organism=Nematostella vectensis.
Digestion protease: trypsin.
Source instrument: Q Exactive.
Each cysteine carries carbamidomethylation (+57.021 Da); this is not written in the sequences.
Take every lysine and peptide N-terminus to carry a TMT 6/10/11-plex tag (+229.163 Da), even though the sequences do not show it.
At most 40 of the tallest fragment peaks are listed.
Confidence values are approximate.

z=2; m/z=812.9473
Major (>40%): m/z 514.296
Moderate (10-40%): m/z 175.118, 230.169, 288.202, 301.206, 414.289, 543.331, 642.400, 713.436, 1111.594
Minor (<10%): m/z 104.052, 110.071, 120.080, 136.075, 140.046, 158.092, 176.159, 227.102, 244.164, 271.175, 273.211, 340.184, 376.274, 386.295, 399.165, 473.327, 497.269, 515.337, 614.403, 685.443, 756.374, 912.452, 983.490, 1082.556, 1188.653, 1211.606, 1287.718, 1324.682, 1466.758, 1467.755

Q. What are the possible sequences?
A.
#1 AIEVAPWDPELR [99%]

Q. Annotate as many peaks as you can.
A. 158.092 y1-NH3, 175.118 y1, 227.102 PE internal, 230.169 tag ion, 271.175 y2-NH3, 273.211 a1, 288.202 y2, 301.206 b1, 340.184 PEL internal, 386.295 a2, 399.165 PWD internal, 414.289 b2, 497.269 y4-NH3, 514.296 y4, 515.337 a3, 543.331 b3, 614.403 a4, 642.400 b4, 685.443 a5, 713.436 b5, 912.452 y7, 983.490 y8, 1082.556 y9, 1111.594 b8, 1211.606 y10, 1324.682 y11

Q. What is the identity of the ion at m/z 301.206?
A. That's b1 at m/z 301.206, in other words the first residue (A), charge 1+.

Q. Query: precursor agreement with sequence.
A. The calculated m/z comes out at 812.9484, for an error of -1.4 ppm.